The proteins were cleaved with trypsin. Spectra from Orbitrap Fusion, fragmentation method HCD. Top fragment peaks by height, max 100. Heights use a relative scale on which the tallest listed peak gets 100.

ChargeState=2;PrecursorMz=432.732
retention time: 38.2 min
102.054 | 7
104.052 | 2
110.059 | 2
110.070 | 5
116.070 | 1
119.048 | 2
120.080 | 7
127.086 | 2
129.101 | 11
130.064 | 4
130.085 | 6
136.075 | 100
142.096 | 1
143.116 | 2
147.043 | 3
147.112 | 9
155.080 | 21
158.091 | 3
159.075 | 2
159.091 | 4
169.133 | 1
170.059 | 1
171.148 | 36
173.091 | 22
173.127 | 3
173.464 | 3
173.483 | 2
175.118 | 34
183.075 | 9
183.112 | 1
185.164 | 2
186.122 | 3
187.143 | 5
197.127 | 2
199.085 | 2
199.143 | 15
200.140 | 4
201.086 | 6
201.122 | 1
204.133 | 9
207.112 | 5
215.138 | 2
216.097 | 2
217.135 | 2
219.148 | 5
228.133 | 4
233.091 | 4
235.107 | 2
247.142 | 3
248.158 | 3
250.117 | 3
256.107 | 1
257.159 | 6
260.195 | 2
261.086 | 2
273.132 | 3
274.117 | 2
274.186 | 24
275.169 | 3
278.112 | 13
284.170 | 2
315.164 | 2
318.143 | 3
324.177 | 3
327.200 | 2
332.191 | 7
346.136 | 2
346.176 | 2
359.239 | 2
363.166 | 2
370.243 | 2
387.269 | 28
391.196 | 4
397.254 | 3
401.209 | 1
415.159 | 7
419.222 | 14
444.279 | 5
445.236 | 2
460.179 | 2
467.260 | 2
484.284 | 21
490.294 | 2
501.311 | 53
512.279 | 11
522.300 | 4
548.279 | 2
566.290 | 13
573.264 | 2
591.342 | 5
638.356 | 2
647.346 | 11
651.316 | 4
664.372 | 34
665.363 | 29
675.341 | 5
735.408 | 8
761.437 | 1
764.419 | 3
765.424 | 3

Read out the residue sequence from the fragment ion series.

Precursor neutral mass is 863.449 Da (m/z 432.732, charge state 2+).

Starting from water plus a proton (19.018), the y series reads from the C-terminus:
y1 175.118: +156.100 = R
y2 274.186: +99.068 = V
y3 387.269: +113.083 = L/I
y4 501.311: +114.042 = N
y5 664.372: +163.061 = Y
y6 735.408: +71.036 = A
The whole peptide (MH+) lies 129.05 above the last y ion, matching E

The matched peptide reads EAYNLVR and has a calculated mass of 863.450 Da. Note that the steps do not separate L from I.

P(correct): 99%
Identified fragments:
imm(Y) 136.075
y4 501.311
y1 175.118
y5 664.372
y3 387.269
y2 274.186
a2 173.091
y4-NH3 484.284
int(YN) 278.112
y5-NH3 647.346
b2-H2O 183.075
y6 735.408
a1 102.054
y2-NH3 257.159
b2 201.086
int(AY-CO) 207.112
int(NL-CO) 200.140
int(YNL) 391.196
int(NL) 228.133
y5-NH3 2+ 324.177
y1-NH3 158.091
int(YN-CO) 250.117
b5-H2O 573.264
b4-H2O 460.179
y3-NH3 370.243
int(AY) 235.107
b3-H2O 346.136
int(NLV) 327.200